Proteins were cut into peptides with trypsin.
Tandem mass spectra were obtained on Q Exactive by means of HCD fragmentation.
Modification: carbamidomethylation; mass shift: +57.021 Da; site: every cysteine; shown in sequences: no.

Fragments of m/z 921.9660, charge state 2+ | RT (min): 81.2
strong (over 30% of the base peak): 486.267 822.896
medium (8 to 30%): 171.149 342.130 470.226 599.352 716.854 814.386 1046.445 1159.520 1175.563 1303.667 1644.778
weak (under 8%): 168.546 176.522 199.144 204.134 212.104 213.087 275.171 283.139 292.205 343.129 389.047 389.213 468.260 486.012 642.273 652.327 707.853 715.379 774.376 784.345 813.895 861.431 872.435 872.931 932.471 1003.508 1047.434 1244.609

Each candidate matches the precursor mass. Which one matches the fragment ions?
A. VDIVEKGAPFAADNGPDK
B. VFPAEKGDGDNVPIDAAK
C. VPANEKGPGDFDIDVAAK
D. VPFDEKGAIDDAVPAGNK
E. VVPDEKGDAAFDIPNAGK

Select E (VVPDEKGDAAFDIPNAGK). Ion matches (b and y): 2 for A, 1 for B, 1 for C, 3 for D and 17 for E.

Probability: 99%
Assignments:
822.896: y16^2+
486.267: y5
599.352: y6
1175.563: y12
171.149: a2
342.130: int(PDE)
470.226: int(PDEK)
1644.778: y16
814.386: y16-NH3^2+
716.854: y14^2+
1303.667: y13
872.931: y17^2+ isotope
275.171: y3
389.213: y4
932.471: y9
213.087: int(PD)
872.435: y17^2+
1003.508: y10
199.144: b2
204.134: y2
861.431: y8
642.273: int(PDEKGD)
813.895: y16-H2O^2+
707.853: y14-H2O^2+
283.139: int(PNA)
212.104: int(PN)
652.327: y13^2+
774.376: y15^2+